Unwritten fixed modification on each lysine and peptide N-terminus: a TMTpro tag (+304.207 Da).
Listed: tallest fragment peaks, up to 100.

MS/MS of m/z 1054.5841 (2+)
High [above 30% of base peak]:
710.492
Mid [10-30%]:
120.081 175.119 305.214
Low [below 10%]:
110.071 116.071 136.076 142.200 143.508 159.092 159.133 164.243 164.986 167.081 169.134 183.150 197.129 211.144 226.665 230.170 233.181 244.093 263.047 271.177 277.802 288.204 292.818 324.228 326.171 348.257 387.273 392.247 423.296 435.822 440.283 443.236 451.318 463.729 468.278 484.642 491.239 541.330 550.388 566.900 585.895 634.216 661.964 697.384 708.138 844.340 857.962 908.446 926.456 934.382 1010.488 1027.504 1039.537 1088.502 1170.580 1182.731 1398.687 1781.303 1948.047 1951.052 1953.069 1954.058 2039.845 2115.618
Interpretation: YTQNDLMIDPLIVLR
Certainty: very strong, 99%
Chemical formula: C89[13C]7H159N21[15N]2O27S
Precursor error: -6.4 ppm
Protein: Integrator complex subunit 2 (INTS2, Q9H0H0)
Residues: 848-862
Observed mass: 2107.154 Da
Residues the ladder does not order: T2-Q3, N4-D5, I8-D9, P10-I12
Labelled peaks: 136.076 Y immonium; 175.119 y1; 183.150 PL-CO internal; 211.144 PL internal; 271.177 y2-NH3; 288.204 y2; 305.214 tag ion; 324.228 PLI internal; 326.171 IDP internal; 387.273 y3; 423.296 PLIV internal; 440.283 a1; 468.278 b1; 541.330 a2; 697.384 b3; 710.492 y6; 908.446 b5-H2O; 926.456 b5; 1039.537 b6; 1170.580 b7; 1182.731 y10; 1398.687 b9

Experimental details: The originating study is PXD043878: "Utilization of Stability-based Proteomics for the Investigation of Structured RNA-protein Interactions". The sample analysed here came from Homo sapiens. Protein cleavage by trypsin. The fragmentation method was HCD, and the measurements were made on Orbitrap Exploris 480.